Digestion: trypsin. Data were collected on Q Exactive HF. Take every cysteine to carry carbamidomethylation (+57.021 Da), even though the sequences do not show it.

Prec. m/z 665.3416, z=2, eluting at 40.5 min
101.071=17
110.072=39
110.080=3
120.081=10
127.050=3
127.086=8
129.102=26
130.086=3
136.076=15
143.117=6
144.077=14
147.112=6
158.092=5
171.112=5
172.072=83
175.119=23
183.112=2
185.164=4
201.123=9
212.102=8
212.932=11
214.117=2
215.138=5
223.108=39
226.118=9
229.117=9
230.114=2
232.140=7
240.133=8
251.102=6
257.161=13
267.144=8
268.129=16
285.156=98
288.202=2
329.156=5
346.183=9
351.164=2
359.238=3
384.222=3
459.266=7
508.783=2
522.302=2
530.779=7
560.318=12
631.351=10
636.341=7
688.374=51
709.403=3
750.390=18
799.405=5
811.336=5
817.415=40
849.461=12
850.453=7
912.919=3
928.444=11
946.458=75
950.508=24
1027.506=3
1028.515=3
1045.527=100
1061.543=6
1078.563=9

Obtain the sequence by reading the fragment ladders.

Taking the precursor at m/z 665.3416 with its charge of 2+, we get a neutral mass of 1328.669 Da.

y series, C-terminal residue first, counted from water plus a proton (19.018):
y1 175.119: +156.101 = R
y2 232.140: +57.021 = G
y3 346.183: +114.043 = N
y4 459.266: +113.083 = L/I
y5 560.318: +101.052 = T
y6 631.351: +71.033 = A
y7 688.374: +57.023 = G
y8 817.415: +129.041 = E
y9 946.458: +129.043 = E
y10 1045.527: +99.069 = V
What remains between the final y ion and the whole peptide (MH+)? 284.15 = a gap that fits Q + R (order open)

Start at 1.007 (a proton) and follow the b series from the N-terminus:
b2 172.072: +171.065 = a gap that fits G + N (order open)
b3 285.156: +113.084 = L/I
b4 384.222: +99.066 = V

The steps fix <gap 171.065>LVEEGATLNGR, where a mass stands for residues that they leave open. Leu and Ile weigh the same, so both are written L.

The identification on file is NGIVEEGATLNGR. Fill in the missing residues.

NG accounts for the 171.065 gap (calc. 171.064).
Calculated mass 1328.668 Da; observed 1328.669 Da.

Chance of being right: 0.99
Peaks accounted for:
y1	175.119
y2	232.140
y3	346.183
y4	459.266
y5	560.318
y6	631.351
y7	688.374
y8	817.415
y9	946.458
y10	1045.527
b2	172.072
b3	285.156
b4	384.222
y1-NH3	158.092
y3-NH3	329.156
y8-H2O	799.405
y9-H2O	928.444
b3-H2O	267.144
b3-NH3	268.129
a2	144.077
a3	257.161
internal GI-CO	143.117
internal GI	171.112
internal VE-CO	201.123
internal GAT-H2O	212.102
internal TL	215.138
internal VE	229.117
internal GAT	230.114
Apparently also in the isolation window: SYQTVNNYAIR (2+, m/z 664.83): b2 251.102, y2 288.202, y3 359.238, y4 522.302, y6 750.390, y7 849.461, y8 950.508, y9 1078.563